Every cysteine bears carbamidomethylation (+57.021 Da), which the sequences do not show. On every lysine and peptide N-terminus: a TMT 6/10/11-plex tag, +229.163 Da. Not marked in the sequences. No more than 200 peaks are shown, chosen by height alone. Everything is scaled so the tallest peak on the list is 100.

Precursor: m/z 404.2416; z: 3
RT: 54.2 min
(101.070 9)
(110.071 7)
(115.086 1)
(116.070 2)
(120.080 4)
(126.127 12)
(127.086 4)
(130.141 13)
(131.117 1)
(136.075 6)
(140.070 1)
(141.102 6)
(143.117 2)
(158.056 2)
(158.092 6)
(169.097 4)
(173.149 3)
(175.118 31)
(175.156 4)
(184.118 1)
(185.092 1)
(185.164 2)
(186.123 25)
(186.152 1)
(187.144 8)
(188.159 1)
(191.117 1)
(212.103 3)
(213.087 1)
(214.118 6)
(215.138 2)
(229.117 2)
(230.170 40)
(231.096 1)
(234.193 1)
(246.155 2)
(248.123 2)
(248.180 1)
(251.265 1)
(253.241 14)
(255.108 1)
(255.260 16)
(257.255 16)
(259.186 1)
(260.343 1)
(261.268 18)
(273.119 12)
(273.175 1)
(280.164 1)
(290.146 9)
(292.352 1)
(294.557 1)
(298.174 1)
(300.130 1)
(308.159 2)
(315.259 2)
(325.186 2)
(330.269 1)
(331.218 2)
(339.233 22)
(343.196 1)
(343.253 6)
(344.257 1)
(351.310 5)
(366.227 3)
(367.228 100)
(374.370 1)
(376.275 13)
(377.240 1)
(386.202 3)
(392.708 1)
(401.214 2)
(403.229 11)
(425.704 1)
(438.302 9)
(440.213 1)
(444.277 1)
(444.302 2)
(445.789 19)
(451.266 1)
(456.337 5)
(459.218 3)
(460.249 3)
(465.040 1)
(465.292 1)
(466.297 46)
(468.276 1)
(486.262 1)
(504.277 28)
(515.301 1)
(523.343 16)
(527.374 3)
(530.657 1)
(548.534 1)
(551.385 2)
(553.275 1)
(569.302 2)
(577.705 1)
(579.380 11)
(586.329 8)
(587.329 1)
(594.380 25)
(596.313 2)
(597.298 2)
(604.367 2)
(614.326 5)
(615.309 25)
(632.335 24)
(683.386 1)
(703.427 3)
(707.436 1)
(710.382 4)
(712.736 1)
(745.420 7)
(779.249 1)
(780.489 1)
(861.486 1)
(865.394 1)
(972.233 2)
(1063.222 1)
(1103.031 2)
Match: HVLQTIDR
Estimated confidence: very strong
Modifications: only the fixed ones; Chemical formula: C50[13C]4H92N15[15N]O15; Matched intensity: 57%; Bonds covered: 6 of 7; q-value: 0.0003; Measured neutral mass: 1209.703 Da
Peak annotations:
ion	m/z
imm(Q)	101.070
imm(H)	110.071
tag reporter	126.127
tag reporter	130.141
y1-NH3	158.092
y1	175.118
b1++	184.118
TI-CO internal	187.144
TI internal	215.138
ID internal	229.117
intact tag	230.170
y2-NH3	273.119
y2	290.146
y5-NH3++	308.159
LQT-H2O internal	325.186
a1	339.233
LQT internal	343.196
b1	367.228
y3-NH3	386.202
a2	438.302
b2	466.297
y4-H2O	486.262
y4	504.277
a3	551.385
b3	579.380
y5-H2O	614.326
y5-NH3	615.309
y5	632.335
b4	707.436
y6	745.420

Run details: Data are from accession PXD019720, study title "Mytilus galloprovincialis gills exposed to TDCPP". Origin (species): Mytilus galloprovincialis. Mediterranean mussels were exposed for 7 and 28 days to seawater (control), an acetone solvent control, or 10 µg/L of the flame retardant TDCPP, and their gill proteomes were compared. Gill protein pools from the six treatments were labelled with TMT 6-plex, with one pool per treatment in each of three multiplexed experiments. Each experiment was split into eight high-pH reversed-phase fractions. Recorded for this sample: run type: fraction series; material: gills; mixed conditions: control, solvent control (acetone) and TDCPP 10 µg/L at 7 and 28 days; extract: high pH reversed-phase peptide fraction; fraction: fraction 4. The digest was prepared with trypsin. Acquired on LTQ Orbitrap Elite.